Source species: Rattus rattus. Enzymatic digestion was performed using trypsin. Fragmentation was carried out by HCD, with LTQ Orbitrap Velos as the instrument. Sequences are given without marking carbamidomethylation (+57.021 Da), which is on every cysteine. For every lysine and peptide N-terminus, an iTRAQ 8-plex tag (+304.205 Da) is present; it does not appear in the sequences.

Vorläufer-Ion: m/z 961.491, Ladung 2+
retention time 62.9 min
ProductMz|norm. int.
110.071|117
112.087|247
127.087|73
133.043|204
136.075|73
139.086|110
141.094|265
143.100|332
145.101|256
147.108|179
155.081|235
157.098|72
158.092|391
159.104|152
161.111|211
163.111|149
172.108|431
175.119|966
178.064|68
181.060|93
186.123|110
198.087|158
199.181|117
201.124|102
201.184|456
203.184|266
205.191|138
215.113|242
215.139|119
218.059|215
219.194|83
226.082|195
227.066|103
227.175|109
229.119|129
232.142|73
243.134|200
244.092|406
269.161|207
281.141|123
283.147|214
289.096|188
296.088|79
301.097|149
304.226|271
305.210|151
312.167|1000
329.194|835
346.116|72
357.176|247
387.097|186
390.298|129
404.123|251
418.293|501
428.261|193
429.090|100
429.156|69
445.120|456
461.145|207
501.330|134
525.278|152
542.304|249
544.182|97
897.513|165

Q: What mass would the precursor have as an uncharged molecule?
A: The value is 1920.967 Da, the product of (m/z − 1.00728) and 2.

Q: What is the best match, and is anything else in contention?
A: LM(ox)GCQDILENVPGR (0.99)

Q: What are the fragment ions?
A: y1 175.119, y2 232.142, y3 329.194, y4 428.261, y5 542.304, y8 897.513, b1 418.293, y1-NH3 158.092, y2-NH3 215.113, y3-NH3 312.167, y5-NH3 525.278, b2-CH4SO 501.330, a1 390.298, GCQ internal 346.116, QDI internal 357.176, CQD internal 404.123, GCQD internal 461.145, imm R-NH3 112.087, imm C(cam) 133.043, tag ion 305.210

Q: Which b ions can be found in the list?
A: b1.